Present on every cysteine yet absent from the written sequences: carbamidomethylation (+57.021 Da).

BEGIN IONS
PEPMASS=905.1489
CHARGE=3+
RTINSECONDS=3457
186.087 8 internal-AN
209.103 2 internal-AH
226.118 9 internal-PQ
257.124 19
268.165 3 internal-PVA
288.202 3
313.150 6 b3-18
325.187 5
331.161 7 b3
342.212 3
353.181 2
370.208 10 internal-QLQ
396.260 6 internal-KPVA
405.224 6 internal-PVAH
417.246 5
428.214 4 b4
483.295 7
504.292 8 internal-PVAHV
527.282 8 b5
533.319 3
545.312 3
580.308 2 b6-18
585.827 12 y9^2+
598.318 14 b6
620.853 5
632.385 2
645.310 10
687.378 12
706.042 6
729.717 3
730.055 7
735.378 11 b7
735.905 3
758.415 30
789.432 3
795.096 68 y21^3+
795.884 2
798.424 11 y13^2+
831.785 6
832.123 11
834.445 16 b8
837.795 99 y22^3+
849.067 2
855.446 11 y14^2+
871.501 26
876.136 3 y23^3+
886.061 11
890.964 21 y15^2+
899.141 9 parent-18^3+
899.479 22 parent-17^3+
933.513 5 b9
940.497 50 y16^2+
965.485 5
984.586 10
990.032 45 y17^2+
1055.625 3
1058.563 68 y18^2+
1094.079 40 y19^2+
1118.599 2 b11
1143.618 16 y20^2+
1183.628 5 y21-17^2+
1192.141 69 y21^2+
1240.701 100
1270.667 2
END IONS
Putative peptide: SDKPVAHVVANPQAEGQLQWLNRR 0.90
Formula: C118H189N39O35
Calculated monoisotopic mass: 2712.4208 Da
Error: +1.5 ppm
Explained intensity: 69%
Protein: Tumor necrosis factor (TNF, P01375)
Stretches of unproven order: P12-E15, G16-R24

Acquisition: The sample analysed here came from Homo sapiens. Experimental condition: strain: A549; material: cells; treatment: TNF-alpha; extract: FLAG-TNF receptor complex pull-down, in-gel digestion; method: SILAC labelling; fraction: 8. MS/MS fragmentation: HCD.